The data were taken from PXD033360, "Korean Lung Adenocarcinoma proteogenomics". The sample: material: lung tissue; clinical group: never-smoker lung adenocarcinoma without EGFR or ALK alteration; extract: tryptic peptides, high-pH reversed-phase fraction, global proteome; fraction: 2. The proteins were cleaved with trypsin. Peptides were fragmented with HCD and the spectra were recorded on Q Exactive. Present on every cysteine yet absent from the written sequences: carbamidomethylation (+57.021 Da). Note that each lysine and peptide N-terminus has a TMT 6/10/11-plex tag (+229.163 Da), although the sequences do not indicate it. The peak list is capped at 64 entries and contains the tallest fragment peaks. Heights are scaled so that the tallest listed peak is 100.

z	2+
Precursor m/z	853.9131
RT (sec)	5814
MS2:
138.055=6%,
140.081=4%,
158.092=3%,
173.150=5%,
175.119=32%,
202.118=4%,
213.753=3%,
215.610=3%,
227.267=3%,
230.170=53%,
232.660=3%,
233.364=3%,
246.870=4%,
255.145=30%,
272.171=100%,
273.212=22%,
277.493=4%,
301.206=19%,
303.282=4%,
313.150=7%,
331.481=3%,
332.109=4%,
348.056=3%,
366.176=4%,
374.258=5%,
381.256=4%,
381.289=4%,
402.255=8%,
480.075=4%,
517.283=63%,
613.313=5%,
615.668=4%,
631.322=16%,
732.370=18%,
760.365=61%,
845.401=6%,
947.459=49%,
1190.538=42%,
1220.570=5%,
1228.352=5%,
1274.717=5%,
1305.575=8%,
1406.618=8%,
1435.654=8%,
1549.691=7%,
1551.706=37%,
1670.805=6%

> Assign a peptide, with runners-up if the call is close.
- ATDNEPSQFSEPR (prob. 99%)

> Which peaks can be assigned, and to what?
272.171 y2 | 517.283 b3 | 760.365 b5 | 230.170 cleaved tag | 947.459 y8 | 1190.538 y10 | 175.119 y1 | 255.145 y2-NH3 | 273.212 a1 | 301.206 b1 | 732.370 a5 | 631.322 b4 | 402.255 b2 | 1305.575 y11 | 1406.618 y12 | 1435.654 b11 | 313.150 internal-PSQ | 845.401 precursor-NH3++ | 613.313 b4-H2O | 374.258 a2 | 158.092 y1-NH3

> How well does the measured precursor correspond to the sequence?
Taking 853.9128 as the calculated m/z, the error equals +0.4 ppm.

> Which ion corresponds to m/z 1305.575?
The annotation at m/z 1305.575 is y11, which stands for the last 11 residues (DNEPSQFSEPR), charge 1+.

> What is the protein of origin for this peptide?
EMILIN-2 (EMILIN2, Q9BXX0), residues 143 to 155.